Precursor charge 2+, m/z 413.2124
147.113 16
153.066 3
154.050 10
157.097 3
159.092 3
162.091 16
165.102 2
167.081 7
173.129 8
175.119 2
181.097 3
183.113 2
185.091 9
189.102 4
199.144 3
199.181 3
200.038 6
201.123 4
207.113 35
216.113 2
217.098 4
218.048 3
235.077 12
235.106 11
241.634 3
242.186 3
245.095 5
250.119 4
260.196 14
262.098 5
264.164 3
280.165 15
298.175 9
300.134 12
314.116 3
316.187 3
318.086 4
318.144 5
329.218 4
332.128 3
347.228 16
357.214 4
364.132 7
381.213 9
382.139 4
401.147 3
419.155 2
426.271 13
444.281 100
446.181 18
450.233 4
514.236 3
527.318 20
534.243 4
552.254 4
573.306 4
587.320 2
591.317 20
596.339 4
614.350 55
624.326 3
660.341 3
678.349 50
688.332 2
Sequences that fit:
- FSM[+15.9949]PSLK, 0.99
Chemical formula: C37H60N8O11S; Precursor mass error: +0.0 ppm; Intensity explained: 75%; Backbone bonds with an ion: 6 of 6; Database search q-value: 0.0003
Fragment ions: 444.28 -> y4, 614.35 -> y6-CH4SO, 678.35 -> y6, 207.11 -> a2, 591.32 -> y5, 527.32 -> y5-CH4SO, 347.23 -> y3, 147.11 -> y1, 280.17 -> internal-PSL-H2O, 260.20 -> y2, 426.27 -> y4-H2O, 235.11 -> b2, 298.18 -> internal-PSL, 381.21 -> precursor-CH4SO²⁺, 185.09 -> internal-PS, 173.13 -> internal-SL-CO, 167.08 -> internal-PS-H2O, 364.13 -> b3-H2O, 245.10 -> internal-M[+15.9949]P, 318.14 -> b3-CH4SO, 382.14 -> b3, 217.10 -> b2-H2O, 201.12 -> internal-SL, 329.22 -> y3-H2O, 573.31 -> y5-H2O, 314.12 -> internal-SM[+15.9949]P-H2O, 242.19 -> y2-H2O, 332.13 -> internal-SM[+15.9949]P, 660.34 -> y6-H2O, 157.10 -> internal-PS-CO, 183.11 -> internal-SL-H2O, 419.16 -> internal-SM[+15.9949]PS

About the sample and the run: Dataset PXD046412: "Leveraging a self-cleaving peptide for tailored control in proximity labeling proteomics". Taxonomy: Homo sapiens. Recorded for this sample: material: cells; extract: streptavidin pull-down of biotinylated proteins. The proteins underwent trypsin digestion. Instrument used: Q Exactive HF. Fragment m/z values are singly charged equivalents where a charge could be assigned, and as recorded otherwise.